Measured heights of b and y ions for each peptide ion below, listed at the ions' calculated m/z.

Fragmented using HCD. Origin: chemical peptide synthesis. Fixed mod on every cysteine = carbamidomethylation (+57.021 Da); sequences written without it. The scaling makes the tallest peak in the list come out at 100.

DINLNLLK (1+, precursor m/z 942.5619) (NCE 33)
(147.113 | 9) "y1+"
(229.118 | 24) "b2+"
(260.197 | 15) "y2+"
(343.161 | 100) "b3+"
(373.281 | 20) "y3+"
(456.245 | 46) "b4+"
(487.324 | 29) "y4+"
(570.288 | 45) "b5+"
(600.408 | 13) "y5+"
(683.372 | 53) "b6+"
(714.451 | 11) "y6+"
(796.456 | 4) "b7+"
(827.535 | 5) "y7+"

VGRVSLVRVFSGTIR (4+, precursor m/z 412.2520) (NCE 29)
(175.119 | 3) "y1+"
(288.203 | 4) "y2+"
(389.251 | 3) "y3+"
(434.280 | 4) "b8++"
(446.272 | 5) "y4+"
(468.275 | 2) "y8++"
(483.814 | 3) "b9++"
(497.304 | 2) "y13+++"
(499.299 | 2) "b5+"
(516.311 | 100) "y14+++"
(517.809 | 10) "y9++"
(533.304 | 3) "y5+"
(557.348 | 5) "b10++"
(574.351 | 4) "y10++"
(600.864 | 2) "b11++"
(617.867 | 3) "y11++"
(629.375 | 3) "b12++"

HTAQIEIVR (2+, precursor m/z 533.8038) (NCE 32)
(175.119 | 27) "y1+"
(239.114 | 69) "b2+"
(274.187 | 4) "y2+"
(310.151 | 4) "b3+"
(387.271 | 12) "y3+"
(438.210 | 6) "b4+"
(516.314 | 15) "y4+"
(551.294 | 3) "b5+"
(629.398 | 18) "y5+"
(680.336 | 6) "b6+"
(757.457 | 23) "y6+"
(793.420 | 4) "b7+"
(828.494 | 100) "y7+"
(892.489 | 2) "b8+"
(929.541 | 84) "y8+"

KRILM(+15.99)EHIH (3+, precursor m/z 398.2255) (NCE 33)
(156.077 | 100) "y1+"
(199.647 | 2) "b3++"
(203.614 | 11) "y3++"
(269.161 | 20) "y2+"
(285.203 | 5) "b2+"
(398.287 | 6) "b3+"
(406.220 | 11) "y3+"
(462.758 | 12) "b7++"
(511.371 | 9) "b4+"
(535.262 | 7) "y4+"
(787.449 | 5) "b6+"
(924.508 | 3) "b7+"

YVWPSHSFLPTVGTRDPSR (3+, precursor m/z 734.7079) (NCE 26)
(263.139 | 15) "b2+"
(359.204 | 36) "y3+"
(449.218 | 8) "b3+"
(546.271 | 3) "b4+"
(673.365 | 5) "y12++"
(716.881 | 15) "y13++"
(785.410 | 5) "y14++"
(828.926 | 10) "y15++"
(877.453 | 100) "y16++"
(922.460 | 21) "b16++"
(970.492 | 21) "y17++"
(970.986 | 21) "b17++"